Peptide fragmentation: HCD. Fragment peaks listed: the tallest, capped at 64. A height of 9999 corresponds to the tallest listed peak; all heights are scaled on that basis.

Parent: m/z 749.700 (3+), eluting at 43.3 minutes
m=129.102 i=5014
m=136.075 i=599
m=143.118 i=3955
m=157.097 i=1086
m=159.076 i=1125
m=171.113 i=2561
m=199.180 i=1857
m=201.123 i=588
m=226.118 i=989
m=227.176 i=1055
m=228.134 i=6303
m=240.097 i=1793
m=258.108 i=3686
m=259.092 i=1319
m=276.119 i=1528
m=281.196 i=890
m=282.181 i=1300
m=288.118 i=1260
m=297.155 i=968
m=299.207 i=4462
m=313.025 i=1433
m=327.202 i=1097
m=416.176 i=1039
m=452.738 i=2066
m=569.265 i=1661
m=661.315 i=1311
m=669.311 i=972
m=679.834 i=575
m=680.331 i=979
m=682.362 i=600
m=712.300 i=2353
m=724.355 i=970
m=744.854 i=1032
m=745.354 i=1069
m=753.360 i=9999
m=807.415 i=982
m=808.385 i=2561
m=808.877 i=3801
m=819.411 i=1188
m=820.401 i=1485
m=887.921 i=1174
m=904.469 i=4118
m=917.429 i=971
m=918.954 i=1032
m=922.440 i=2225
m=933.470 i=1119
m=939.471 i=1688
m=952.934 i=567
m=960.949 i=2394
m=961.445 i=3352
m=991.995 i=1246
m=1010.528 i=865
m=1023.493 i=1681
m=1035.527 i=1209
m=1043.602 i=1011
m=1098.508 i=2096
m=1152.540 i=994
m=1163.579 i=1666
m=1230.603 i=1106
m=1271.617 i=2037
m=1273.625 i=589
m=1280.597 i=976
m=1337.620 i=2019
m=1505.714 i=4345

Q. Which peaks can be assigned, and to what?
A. 276.119 -> y2, 569.265 -> y5, 819.411 -> y7, 1023.493 -> y9, 1152.540 -> y10, 1280.597 -> y12, 1337.620 -> y13, 669.311 -> y13++, 1505.714 -> y15, 753.360 -> y15++, 917.429 -> y18++, 960.949 -> y19++, 171.113 -> b2, 228.134 -> b3, 327.202 -> b4, 258.108 -> y2-H2O, 259.092 -> y2-NH3, 744.854 -> y15-NH3++, 808.385 -> y16-H2O++, 808.877 -> y16-NH3++, 724.355 -> b8-H2O, 143.118 -> a2, 299.207 -> a4, 129.102 -> GV-CO internal, 157.097 -> GV internal, 159.076 -> SA internal, 226.118 -> QP internal, 288.118 -> SAE internal, 297.155 -> QPA internal, 416.176 -> SAEQ internal, 745.354 -> y15-NH3++ iso1, 961.445 -> y19++ iso1

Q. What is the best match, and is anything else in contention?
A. GLGVSAEQPAGGAEGFHLHGVQE, 99%

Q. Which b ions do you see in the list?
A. b2, b3 and b4.

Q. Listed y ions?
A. y2, y5, y7, y9, y10, y12, y13, y15, y18 and y19.